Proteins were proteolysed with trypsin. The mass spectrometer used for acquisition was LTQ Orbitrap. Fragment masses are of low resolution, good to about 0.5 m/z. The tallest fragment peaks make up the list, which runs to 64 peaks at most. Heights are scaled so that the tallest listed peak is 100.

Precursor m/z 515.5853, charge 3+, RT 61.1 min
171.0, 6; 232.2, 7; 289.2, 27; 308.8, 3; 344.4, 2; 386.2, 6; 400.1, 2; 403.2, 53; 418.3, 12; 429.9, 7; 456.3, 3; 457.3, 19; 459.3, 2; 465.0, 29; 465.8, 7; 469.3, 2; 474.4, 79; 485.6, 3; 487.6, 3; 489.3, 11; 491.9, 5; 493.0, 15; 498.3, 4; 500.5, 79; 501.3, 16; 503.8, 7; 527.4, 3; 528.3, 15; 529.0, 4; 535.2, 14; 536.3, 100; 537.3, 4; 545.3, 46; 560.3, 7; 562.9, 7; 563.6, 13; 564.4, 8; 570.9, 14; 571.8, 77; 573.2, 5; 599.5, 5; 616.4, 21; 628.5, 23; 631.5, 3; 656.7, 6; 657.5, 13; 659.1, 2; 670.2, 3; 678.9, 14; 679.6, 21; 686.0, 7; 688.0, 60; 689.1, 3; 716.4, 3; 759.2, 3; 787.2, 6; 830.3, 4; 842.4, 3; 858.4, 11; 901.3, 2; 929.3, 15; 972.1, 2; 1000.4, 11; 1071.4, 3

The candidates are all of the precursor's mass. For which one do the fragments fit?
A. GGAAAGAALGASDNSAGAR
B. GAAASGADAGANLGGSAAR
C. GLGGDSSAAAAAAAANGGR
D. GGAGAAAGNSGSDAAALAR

Result: C, GLGGDSSAAAAAAAANGGR.

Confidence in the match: 0.99
Peak identities: y2 (232.2); y3 (289.2); y4 (403.2); y5 (474.4); y6 (545.3); y7 (616.4); y7++ (308.8); y14++ (573.2); y17++ (688.0); b2 (171.0); b5 (400.1); b9 (716.4); b11 (858.4); b11++ (429.9); b13 (1000.4); b13++ (500.5); b14 (1071.4); b14++ (536.3); b15++ (571.8); b17++ (657.5); b18++ (686.0); y5-NH3 (457.3); y6-NH3 (528.3); y17-H2O++ (678.9); b15-H2O++ (562.9); a6 (459.3)